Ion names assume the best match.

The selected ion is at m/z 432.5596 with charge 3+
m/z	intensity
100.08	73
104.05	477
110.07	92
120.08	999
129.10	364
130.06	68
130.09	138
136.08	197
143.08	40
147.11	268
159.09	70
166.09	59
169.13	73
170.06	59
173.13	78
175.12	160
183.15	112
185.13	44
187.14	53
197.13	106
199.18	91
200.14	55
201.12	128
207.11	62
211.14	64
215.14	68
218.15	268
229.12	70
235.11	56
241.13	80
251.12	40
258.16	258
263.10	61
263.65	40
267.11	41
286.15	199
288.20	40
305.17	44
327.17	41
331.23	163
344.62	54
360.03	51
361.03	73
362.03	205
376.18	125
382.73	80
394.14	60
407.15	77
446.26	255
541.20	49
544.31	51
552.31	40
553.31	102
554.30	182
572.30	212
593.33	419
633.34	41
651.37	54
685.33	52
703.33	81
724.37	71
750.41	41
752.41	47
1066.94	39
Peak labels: 104.05: immonium M; 120.08: immonium F; 129.10: y1-H2O; 130.09: y1-NH3; 147.11: y1; 185.13: LA internal; 200.14: y2-H2O; 201.12: y2-NH3; 218.15: y2; 229.12: DI internal; 235.11: FD-CO internal; 263.10: FD internal; 331.23: y3; 376.18: FDI internal; 394.14: MFD internal; 446.26: y4; 544.31: a6; 572.30: b6; 593.33: y5; 685.33: b7-H2O; 724.37: y6
Peptide matches:
* KLAN[+0.9840]GSMFDIAK (good)
Monoisotopic mass: 1294.6591 Da; Precursor mass error: -1.7 ppm; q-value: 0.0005; Measured neutral mass: 1294.657 Da; Stretches of unproven order: K1-S6

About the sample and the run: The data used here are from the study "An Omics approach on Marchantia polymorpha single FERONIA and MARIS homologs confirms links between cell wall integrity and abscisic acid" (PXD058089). The sample was prepared from Marchantia polymorpha. Experimental condition: run type: fraction series; material: thallus with rhizoids; pooled conditions: Tak-1, Tak-2, Mpfer-1, Mpmri-1; extract: strong cation exchange fractionation; fraction: SCX fraction 8. Protein cleavage by trypsin. Data were collected with HCD fragmentation on Q Exactive Plus.